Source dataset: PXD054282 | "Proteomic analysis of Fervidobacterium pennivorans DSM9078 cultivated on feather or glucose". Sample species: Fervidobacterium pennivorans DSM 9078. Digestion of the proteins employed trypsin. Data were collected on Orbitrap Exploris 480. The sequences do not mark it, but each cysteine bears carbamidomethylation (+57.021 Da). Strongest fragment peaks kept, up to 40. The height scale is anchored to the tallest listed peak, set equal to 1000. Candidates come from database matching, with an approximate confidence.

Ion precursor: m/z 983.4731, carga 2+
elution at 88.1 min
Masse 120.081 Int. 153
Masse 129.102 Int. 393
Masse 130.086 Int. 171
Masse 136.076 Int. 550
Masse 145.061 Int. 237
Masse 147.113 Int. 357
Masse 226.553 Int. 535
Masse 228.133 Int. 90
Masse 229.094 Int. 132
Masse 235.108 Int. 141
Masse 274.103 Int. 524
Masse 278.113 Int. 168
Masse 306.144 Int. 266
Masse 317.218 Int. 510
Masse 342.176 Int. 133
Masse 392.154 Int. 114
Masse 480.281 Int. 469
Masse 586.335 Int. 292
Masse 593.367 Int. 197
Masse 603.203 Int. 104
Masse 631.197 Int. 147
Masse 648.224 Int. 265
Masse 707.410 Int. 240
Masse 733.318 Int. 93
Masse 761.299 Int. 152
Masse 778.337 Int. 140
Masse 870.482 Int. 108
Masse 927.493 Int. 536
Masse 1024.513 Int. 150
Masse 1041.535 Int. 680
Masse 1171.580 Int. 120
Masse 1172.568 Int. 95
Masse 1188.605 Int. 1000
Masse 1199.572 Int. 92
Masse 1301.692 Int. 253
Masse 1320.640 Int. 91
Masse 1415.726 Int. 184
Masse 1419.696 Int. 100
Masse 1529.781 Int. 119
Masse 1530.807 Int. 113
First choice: SGEYNNLFNGYNLYGLK
Estimated probability: 99%
Modifications: none; Mass error: +2.4 ppm; Bonds covered: 13 of 16; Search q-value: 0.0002; Protein: Micrococcal nuclease-like nuclease (Ferpe_2001, H9UEV6); Location: 217-233; Species: Fervidobacterium pennivorans; Measured neutral mass: 1964.932 Da
Fragment matches: 120.081 = immonium F, 129.102 = y1-H2O, 130.086 = y1-NH3, 136.076 = immonium Y, 145.061 = b2, 147.113 = y1, 228.133 = int NL, 229.094 = int NN, 274.103 = b3, 278.113 = int YN, 317.218 = y3, 342.176 = int NNL, 392.154 = int YNN, 480.281 = y4, 593.367 = y5, 648.224 = b6-NH3, 707.410 = y6, 778.337 = b7, 927.493 = y8, 1024.513 = y9-NH3, 1041.535 = y9, 1171.580 = y10-NH3, 1188.605 = y10, 1301.692 = y11, 1415.726 = y12, 1529.781 = y13